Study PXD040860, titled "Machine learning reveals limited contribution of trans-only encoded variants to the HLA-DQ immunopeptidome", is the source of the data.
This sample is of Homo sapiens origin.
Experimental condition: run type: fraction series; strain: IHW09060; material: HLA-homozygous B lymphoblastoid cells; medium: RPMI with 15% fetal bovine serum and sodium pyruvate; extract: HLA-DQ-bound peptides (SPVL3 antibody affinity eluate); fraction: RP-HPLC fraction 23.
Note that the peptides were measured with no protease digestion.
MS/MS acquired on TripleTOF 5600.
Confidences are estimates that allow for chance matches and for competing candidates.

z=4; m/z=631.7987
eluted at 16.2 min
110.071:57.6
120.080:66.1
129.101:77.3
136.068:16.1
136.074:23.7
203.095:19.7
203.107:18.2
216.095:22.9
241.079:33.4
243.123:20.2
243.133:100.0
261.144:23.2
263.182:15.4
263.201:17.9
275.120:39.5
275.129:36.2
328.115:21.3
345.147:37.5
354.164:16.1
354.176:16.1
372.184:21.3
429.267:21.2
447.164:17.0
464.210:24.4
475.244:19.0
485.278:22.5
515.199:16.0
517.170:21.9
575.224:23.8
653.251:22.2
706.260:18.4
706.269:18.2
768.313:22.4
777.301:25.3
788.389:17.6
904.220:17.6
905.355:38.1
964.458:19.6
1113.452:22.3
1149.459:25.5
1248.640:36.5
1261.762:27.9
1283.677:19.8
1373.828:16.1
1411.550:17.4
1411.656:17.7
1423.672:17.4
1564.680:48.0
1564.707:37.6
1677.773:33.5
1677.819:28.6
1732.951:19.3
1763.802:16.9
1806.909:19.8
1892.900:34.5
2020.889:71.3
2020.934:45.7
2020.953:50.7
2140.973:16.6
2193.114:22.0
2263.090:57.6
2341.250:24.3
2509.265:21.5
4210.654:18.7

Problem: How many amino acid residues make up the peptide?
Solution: Number of residues: 22.

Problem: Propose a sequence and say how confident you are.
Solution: HHGDQMAQKSQSTQISQELEEL (confidence 99%)

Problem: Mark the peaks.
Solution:
* 110.071 = immonium H
* 243.133 = y2-H2O
* 261.144 = y2
* 275.129 = b2
* 345.147 = b9 3+
* 372.184 = y3-H2O
* 447.164 = b4
* 485.278 = y4-H2O
* 575.224 = b5
* 706.269 = b6
* 777.301 = b7
* 905.355 = b8
* 1564.680 = b14
* 1677.773 = b15
* 1892.900 = b17
* 2193.114 = y19

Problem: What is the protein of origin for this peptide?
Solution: Low affinity immunoglobulin epsilon Fc receptor (FCER2, P06734), residues 74 to 95.

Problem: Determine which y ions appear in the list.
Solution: y2 and y19.

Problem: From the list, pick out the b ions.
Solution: b2, b4, b5, b6, b7, b8, b9, b14, b15 and b17.